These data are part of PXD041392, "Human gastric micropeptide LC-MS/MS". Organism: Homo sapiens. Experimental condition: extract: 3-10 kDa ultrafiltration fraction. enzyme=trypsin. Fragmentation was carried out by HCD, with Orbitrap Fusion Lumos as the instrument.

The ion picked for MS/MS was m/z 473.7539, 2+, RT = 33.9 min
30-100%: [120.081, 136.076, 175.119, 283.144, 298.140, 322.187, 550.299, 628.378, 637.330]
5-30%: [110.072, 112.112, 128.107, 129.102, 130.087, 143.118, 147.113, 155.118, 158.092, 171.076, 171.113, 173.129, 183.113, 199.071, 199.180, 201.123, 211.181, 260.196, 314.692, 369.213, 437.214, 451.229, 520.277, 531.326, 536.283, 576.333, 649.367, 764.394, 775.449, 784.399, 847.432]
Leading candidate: (+26.02)-VGDVVEFR
Estimated confidence: about even, 55%
Close rivals: anything else - about even, 45%
Precursor neutral mass: 945.493 Da
Peak labels: 120.081 (immonium F) | 175.119 (y1+) | 550.299 (y4+) | 298.140 (b3+) | 322.187 (y2+) | 649.367 (y5+) | 764.394 (y6+) | 155.118 (a2+) | 183.113 (b2+) | 451.229 (y3+) | 158.092 (y1-NH3+)